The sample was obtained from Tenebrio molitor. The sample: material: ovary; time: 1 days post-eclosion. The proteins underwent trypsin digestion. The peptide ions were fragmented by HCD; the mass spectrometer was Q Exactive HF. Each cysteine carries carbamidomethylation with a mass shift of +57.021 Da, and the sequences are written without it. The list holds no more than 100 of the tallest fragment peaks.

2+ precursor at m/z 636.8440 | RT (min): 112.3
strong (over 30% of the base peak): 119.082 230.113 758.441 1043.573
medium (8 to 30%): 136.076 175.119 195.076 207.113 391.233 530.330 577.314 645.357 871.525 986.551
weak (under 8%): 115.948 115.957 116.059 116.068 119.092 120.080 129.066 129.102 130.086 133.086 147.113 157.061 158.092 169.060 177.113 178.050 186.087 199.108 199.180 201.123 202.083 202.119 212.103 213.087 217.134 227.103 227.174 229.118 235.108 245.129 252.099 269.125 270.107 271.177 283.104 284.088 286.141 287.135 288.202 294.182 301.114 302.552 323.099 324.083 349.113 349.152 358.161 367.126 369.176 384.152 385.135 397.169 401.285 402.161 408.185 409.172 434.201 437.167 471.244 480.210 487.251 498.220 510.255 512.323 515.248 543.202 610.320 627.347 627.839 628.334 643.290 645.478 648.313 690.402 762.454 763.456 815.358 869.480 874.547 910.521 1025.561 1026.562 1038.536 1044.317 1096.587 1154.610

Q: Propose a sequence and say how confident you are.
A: TQGDILDEILR 99%

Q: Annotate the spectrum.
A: [(158.092, "y1-NH3"), (175.119, "y1"), (186.087, "int(QG)"), (199.180, "int(IL-CO)"), (201.123, "int(DI-CO)"), (202.119, "a2"), (212.103, "b2-H2O"), (213.087, "b2-NH3"), (227.174, "int(IL)"), (229.118, "int(DI)"), (230.113, "b2"), (269.125, "b3-H2O"), (270.107, "b3-NH3"), (271.177, "y2-NH3"), (286.141, "int(GDI)"), (287.135, "b3"), (288.202, "y2"), (301.114, "int(QGD)"), (358.161, "int(LDE)"), (384.152, "b4-H2O"), (385.135, "b4-NH3"), (401.285, "y3"), (402.161, "b4"), (471.244, "int(ILDE)"), (487.251, "a5"), (498.220, "b5-NH3"), (512.323, "y4-H2O"), (515.248, "b5"), (530.330, "y4"), (577.314, "y10-H2O++"), (610.320, "b6-H2O"), (627.347, "y5-H2O"), (627.839, "parent-H2O++"), (628.334, "b6"), (645.357, "y5"), (758.441, "y6"), (871.525, "y7"), (986.551, "y8"), (1025.561, "y9-H2O"), (1026.562, "y9-H2O M+1"), (1043.573, "y9"), (1154.610, "y10-NH3")]